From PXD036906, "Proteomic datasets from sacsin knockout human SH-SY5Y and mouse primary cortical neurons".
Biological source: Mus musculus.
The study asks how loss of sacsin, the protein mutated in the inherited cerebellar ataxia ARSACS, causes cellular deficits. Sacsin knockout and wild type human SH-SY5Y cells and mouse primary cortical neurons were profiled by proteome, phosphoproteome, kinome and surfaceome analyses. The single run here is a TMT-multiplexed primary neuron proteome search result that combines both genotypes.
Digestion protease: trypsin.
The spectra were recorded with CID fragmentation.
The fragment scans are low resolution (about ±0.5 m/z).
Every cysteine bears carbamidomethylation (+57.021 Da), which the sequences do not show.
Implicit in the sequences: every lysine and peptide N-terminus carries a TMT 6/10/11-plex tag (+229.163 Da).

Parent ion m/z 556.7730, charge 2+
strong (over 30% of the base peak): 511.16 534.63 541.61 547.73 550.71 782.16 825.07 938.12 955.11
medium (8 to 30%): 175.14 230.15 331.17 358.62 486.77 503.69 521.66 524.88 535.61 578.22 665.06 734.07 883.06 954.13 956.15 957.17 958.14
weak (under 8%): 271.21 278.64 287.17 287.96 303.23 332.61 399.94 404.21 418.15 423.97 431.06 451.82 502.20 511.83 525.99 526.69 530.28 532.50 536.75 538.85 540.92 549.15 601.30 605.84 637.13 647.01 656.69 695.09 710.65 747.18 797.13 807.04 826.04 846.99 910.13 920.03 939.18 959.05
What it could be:
#1 TSCSCLR, confident, 99%
Monoisotopic mass: 1111.5317 Da | Mass error: -0.2 ppm | Bond coverage: 6 of 6 | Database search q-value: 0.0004 | Species: Mus musculus
Assigned peaks: 547.73 (precursor-H2O(2+)) | 825.07 (b5) | 938.12 (b6) | 782.16 (y6) | 175.14 (y1) | 578.22 (b3) | 665.06 (b4) | 331.17 (b1) | 826.04 (b5 M+1) | 695.09 (y5) | 939.18 (b6 M+1) | 418.15 (b2) | 431.06 (y3-NH3) | 303.23 (a1)